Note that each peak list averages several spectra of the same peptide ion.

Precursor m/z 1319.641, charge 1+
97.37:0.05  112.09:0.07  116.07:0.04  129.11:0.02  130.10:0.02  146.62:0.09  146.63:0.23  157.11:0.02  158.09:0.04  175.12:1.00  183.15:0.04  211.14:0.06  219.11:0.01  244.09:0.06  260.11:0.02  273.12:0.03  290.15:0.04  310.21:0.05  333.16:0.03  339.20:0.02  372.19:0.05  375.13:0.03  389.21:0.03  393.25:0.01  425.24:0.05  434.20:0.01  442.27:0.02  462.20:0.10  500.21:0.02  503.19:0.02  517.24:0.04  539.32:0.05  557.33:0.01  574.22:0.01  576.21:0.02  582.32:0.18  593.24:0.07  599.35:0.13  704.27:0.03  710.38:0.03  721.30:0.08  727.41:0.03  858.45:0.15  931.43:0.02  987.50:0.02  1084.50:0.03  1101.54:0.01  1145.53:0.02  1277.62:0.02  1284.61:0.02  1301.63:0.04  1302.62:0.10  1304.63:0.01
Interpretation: AFNEMQPIVDR (confident)
Modifications: none; Monoisotopic mass: 1318.6340 Da; Intensity explained: 78%; Protein match: Small ribosomal subunit protein bS20 (rpsT, P0A7U7); Residues: 50-60
Interpreted peaks: 112.09 Imm-R-NH3, 129.11 Imm-R, 157.11 y1-H2O, 175.12 y1, 183.15 int PI-CO, 211.14 int PI, 219.11 b2, 244.09 int NE, 260.11 int MQ, 290.15 y2, 310.21 int PIV, 333.16 b3, 339.20 int QPI, 375.13 int NEM, 389.21 y3, 425.24 int PIVD, 434.20 a4, 462.20 b4, 503.19 int NEMQ, 576.21 b5-NH3, 582.32 y5-NH3, 593.24 b5, 599.35 y5, 704.27 b6-NH3, 710.38 y6-NH3, 721.30 b6, 727.41 y6, 858.45 y7, 931.43 b8, 987.50 y8, 1084.50 y9-NH3, 1101.54 y9, 1145.53 b10, 1301.63 precursor-H2O, 1302.62 precursor-NH3

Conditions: Sample: Escherichia coli. The technique used to fragment the peptides was HCD.